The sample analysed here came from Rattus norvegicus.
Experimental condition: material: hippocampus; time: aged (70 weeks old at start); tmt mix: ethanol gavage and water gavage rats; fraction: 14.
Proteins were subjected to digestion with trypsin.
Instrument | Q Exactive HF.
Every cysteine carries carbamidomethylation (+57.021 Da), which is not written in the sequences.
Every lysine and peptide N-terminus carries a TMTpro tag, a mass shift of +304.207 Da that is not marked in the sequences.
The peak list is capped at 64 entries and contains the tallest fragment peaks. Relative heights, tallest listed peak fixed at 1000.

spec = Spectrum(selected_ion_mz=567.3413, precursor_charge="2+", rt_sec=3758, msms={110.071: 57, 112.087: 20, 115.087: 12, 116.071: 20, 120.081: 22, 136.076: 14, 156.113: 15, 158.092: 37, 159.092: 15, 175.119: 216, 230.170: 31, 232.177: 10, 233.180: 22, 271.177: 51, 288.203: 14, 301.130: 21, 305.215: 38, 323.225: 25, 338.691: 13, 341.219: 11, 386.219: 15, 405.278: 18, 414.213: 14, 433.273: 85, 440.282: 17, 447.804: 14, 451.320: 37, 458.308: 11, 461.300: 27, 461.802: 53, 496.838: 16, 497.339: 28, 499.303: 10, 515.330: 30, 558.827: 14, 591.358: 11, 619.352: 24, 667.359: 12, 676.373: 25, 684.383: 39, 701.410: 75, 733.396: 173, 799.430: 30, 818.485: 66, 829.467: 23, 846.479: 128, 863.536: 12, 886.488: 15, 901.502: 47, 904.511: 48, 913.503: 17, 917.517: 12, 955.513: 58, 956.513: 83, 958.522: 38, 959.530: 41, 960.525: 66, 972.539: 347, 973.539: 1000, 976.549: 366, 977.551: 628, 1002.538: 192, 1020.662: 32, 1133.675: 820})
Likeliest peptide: QWGGLLR
Confidence in the match: 99%
Mods: only the fixed ones | Chemical formula: C46[13C]7H85N13[15N]2O12 | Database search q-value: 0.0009 | Order not shown by the fragments: none
Fragment ions:
imm. R-NH3	112.087
y1-NH3	158.092
imm. W	159.092
y1	175.119
y2-NH3	271.177
y2	288.203
whole tag	305.215
a1	405.278
b1	433.273
y4	458.308
y5	515.330
p-NH3++	558.827
a2	591.358
b2	619.352
b3	676.373
y6-NH3	684.383
y6	701.410
b4	733.396
a5	818.485
b5	846.479
p	1133.675